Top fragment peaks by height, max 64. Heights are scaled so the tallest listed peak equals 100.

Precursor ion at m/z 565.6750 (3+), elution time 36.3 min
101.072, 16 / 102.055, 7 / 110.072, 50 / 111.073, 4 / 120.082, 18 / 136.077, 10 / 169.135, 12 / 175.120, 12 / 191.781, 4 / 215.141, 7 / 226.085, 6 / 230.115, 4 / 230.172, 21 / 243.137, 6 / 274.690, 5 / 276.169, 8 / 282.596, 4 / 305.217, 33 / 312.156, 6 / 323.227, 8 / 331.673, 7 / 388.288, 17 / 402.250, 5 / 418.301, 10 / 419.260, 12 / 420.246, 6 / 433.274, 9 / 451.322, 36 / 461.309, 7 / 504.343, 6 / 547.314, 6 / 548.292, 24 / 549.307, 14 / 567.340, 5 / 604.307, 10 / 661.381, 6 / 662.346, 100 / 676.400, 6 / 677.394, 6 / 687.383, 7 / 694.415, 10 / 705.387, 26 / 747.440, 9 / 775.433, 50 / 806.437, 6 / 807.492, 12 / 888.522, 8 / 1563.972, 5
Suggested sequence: (+304.21)-NQDLILENK(+304.21)
Posterior probability: 90%
Modifications: a TMTpro tag on the N-terminus and a TMTpro tag on K9 | Theoretical neutral mass: 1693.9860 Da | Mass error: +10.1 ppm | Bonds covered: 7 of 8 | Observed mass: 1694.003 Da
Annotation: 101.07 (imm. Q); 102.06 (imm. E); 305.22 (intact tag); 419.26 (b1); 451.32 (y1); 547.31 (b2); 662.35 (b3); 676.40 (y3-H2O); 677.39 (y3-NH3); 694.42 (y3); 747.44 (a4); 775.43 (b4); 807.49 (y4); 888.52 (b5)

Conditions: The analysed material came from Mus musculus. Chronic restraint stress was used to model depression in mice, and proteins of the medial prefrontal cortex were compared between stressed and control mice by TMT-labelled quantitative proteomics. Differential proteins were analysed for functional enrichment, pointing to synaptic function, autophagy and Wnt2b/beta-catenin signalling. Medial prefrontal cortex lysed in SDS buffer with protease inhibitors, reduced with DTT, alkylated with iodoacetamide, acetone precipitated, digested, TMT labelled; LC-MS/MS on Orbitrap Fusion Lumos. Recorded for this sample: material: medial prefrontal cortex. Cleaved with trypsin. Mass spectrometer: Orbitrap Fusion Lumos.